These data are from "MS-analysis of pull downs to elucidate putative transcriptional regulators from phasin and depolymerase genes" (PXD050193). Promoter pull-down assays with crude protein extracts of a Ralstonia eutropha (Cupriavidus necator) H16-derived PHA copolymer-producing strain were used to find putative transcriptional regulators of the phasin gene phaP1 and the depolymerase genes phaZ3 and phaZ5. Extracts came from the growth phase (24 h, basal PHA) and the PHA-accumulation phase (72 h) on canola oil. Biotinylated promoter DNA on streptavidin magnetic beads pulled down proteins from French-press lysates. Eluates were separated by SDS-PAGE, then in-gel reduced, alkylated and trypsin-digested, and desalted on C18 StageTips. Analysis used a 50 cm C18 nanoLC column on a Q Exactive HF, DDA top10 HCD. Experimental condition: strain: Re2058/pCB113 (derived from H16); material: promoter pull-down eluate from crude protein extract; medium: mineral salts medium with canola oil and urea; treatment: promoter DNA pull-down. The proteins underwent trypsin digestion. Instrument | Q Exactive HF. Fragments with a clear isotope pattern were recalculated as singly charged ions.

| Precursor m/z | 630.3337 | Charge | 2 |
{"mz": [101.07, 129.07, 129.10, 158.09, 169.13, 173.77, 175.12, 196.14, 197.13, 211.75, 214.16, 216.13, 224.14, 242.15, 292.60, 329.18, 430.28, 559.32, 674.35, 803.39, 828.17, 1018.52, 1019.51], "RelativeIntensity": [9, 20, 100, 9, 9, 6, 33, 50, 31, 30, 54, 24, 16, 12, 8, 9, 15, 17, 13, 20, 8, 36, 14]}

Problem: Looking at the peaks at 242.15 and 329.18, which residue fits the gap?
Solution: The difference is 87.03, which corresponds to serine (S), residue mass 87.03.

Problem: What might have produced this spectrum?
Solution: QLSKEDEAALR (high, 99%)

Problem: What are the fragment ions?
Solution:
175.12  y1
430.28  y4
559.32  y5
674.35  y6
803.39  y7
1018.52  y9
242.15  b2
329.18  b3
158.09  y1-NH3
224.14  b2-H2O
101.07  a1
214.16  a2
216.13  int SK

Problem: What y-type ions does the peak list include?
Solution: y1, y4, y5, y6, y7 and y9.